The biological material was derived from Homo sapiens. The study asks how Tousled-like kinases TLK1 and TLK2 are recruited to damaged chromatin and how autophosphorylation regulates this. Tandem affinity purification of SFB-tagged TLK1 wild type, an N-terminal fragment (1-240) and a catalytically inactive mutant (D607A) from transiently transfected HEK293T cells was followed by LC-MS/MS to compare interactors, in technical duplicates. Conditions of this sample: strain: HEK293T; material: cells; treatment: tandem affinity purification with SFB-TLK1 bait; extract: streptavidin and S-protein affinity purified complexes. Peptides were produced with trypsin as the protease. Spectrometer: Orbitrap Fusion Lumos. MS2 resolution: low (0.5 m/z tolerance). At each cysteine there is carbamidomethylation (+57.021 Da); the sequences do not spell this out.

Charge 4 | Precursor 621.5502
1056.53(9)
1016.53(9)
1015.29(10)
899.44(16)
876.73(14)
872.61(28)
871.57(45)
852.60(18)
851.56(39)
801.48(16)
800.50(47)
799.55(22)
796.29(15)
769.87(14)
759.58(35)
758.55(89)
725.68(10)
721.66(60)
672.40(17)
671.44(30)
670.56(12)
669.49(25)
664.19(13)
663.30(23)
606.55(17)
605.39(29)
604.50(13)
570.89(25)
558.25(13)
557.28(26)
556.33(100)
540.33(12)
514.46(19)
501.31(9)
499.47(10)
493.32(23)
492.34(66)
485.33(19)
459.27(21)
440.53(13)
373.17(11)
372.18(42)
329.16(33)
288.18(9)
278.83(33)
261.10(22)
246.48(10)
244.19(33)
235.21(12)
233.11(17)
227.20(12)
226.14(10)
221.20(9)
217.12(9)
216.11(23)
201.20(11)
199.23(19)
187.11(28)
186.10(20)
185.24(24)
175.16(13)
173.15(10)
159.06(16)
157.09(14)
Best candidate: EDRFDVHQLAN[+0.9840]DPYLLPHM[+15.9949]R
P(correct): 80%
Lower-ranked matches: EDRFDVHQ[+0.9840]LANDPYLLPHM[+15.9949]R, 10%
Localization is not certain.
Neutral mass: 2482.172 Da
Marked peaks, taking the likeliest candidate:
175.16 → y1
459.27 → y3
556.33 → y4
278.83 → y4^2
669.49 → y5
201.20 → b3^2
663.30 → b5
899.44 → b7
514.46 → b8^2
570.89 → b9^2
769.87 → b13^2
851.56 → b14^2
157.09 → y1-H2O
227.20 → b2-H2O
721.66 → b12^2 or b18^3
557.28 → y4 isotope
664.19 → b5 isotope
670.56 → y5 isotope